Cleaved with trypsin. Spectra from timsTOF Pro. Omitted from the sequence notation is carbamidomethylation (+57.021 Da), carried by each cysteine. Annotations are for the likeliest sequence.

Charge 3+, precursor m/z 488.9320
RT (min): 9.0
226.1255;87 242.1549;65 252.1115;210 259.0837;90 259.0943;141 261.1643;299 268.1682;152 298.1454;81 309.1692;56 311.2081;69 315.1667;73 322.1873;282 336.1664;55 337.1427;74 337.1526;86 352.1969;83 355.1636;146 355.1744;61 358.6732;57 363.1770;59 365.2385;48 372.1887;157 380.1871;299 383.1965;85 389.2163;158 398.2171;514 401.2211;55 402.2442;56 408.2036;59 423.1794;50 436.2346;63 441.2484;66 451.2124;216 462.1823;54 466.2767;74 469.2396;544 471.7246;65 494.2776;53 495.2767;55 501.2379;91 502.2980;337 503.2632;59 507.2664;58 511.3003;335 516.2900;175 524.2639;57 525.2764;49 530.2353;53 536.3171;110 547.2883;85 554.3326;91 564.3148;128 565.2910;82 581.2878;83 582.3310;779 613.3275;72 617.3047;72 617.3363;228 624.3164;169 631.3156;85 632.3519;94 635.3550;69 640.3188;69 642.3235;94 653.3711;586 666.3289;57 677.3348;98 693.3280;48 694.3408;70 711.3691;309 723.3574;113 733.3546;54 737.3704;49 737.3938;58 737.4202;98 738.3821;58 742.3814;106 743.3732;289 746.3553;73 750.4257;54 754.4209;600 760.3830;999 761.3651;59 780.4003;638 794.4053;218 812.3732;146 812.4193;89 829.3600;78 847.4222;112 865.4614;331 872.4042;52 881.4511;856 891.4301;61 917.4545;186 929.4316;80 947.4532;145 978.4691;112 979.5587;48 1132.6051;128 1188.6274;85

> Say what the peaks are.
* 398.22 = y3
* 511.30 = y4
* 653.37 = y6
* 754.42 = y7
* 315.17 = b3
* 469.24 = b5
* 582.33 = b6
* 711.37 = b7
* 812.42 = b8
* 494.28 = y4-NH3
* 737.39 = y7-NH3
* 865.46 = y8-H2O
* 1132.61 = y11-H2O
* 298.15 = b3-NH3
* 564.31 = b6-H2O
* 565.29 = b6-NH3
* 694.34 = b7-NH3
* 794.41 = b8-H2O
* 441.25 = a5
* 554.33 = a6
* 268.17 = internal PGL
* 322.19 = internal ALH
* 436.23 = internal ALHN

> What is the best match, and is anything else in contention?
KDAPGLETAALHNK - 98%

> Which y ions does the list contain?
y3, y4, y6 and y7.

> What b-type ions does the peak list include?
b3, b5, b6, b7 and b8.

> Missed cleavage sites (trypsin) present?
The missed-cleavage count is 1, with no cut after K1.